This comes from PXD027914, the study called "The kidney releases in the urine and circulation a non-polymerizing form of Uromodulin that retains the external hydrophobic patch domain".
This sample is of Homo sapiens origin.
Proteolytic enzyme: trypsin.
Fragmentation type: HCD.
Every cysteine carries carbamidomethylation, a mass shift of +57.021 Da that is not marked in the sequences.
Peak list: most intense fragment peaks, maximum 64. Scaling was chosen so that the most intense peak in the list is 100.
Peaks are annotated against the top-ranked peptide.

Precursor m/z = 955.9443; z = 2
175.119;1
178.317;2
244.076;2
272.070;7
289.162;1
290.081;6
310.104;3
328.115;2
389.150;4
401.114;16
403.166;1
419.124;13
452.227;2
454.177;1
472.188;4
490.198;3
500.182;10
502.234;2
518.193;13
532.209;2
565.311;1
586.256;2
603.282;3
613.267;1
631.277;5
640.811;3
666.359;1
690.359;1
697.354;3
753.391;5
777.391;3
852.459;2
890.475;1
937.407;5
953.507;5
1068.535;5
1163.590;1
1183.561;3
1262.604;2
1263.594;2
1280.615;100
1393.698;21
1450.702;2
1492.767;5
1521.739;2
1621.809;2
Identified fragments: 175.119 -> y(1), 289.162 -> y(2), 452.227 -> y(3), 565.311 -> y(4), 666.359 -> y(5), 753.391 -> y(6), 852.459 -> y(7), 953.507 -> y(8), 1068.535 -> y(9), 1183.561 -> y(10), 1280.615 -> y(11), 640.811 -> y(11)^2, 1393.698 -> y(12), 697.354 -> y(12)^2, 1492.767 -> y(13), 1621.809 -> y(14), 290.081 -> b(2), 419.124 -> b(3), 518.193 -> b(4), 631.277 -> b(5), 1262.604 -> y(11)-H2O, 1263.594 -> y(11)-NH3, 272.070 -> b(2)-H2O, 401.114 -> b(3)-H2O, 500.182 -> b(4)-H2O, 613.267 -> b(5)-H2O, 490.198 -> a(4), 603.282 -> a(5), 328.115 -> internal PDD, 389.150 -> internal CEV, 502.234 -> internal CEVL
Best candidate: ECEVLPDDTVSTLYNR
Confidence in the match: confident, 99%
Elemental formula: C80H127N21O31S
Share of listed intensity explained: 89%
Bonds covered: 14 of 15
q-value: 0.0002
From protein: Cytosolic 10-formyltetrahydrofolate dehydrogenase (ALDH1L1, O75891)
Protein's organism: Homo sapiens
Observed mass: 1909.874 Da